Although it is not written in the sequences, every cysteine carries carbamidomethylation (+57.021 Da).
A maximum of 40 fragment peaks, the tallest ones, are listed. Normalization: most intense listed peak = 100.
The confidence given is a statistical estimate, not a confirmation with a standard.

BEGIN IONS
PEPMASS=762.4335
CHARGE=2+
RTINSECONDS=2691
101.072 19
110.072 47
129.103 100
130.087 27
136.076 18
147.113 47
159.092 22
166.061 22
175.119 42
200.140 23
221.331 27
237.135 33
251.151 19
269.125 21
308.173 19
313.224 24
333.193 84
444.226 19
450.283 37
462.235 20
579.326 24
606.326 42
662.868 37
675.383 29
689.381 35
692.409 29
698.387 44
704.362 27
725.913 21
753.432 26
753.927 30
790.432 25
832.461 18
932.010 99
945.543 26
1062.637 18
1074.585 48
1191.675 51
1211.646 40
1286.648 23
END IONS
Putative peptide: KALHELKLEEWK
Est. probability: 99%
Molecular formula: C71H114N18O19; Monoisotopic mass: 1522.8508 Da; Explained intensity: 73%; From protein: Complex I assembly factor TIMMDC1, mitochondrial (TIMMDC1, Q9NPL8); Residues: 226-237; Organism: Homo sapiens
Ions assigned:
* 110.072 = imm H
* 129.103 = y(1)-H2O
* 130.087 = y(1)-NH3
* 147.113 = y(1)
* 159.092 = imm W
* 200.140 = b(2)
* 251.151 = int(LH)
* 313.224 = b(3)
* 333.193 = y(2)
* 444.226 = y(3)-H2O
* 450.283 = b(4)
* 462.235 = y(3)
* 579.326 = b(5)
* 606.326 = y(9)²⁺
* 662.868 = y(10)²⁺
* 675.383 = b(6)-NH3
* 689.381 = b(11)²⁺
* 692.409 = b(6)
* 698.387 = y(11)²⁺
* 704.362 = y(5)
* 753.432 = precursor-H2O²⁺
* 753.927 = precursor-NH3²⁺
* 832.461 = y(6)
* 945.543 = y(7)
* 1062.637 = b(9)
* 1074.585 = y(8)
* 1191.675 = b(10)
* 1211.646 = y(9)

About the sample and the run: Sample from Homo sapiens. enzyme=trypsin. Fragmentation method: HCD.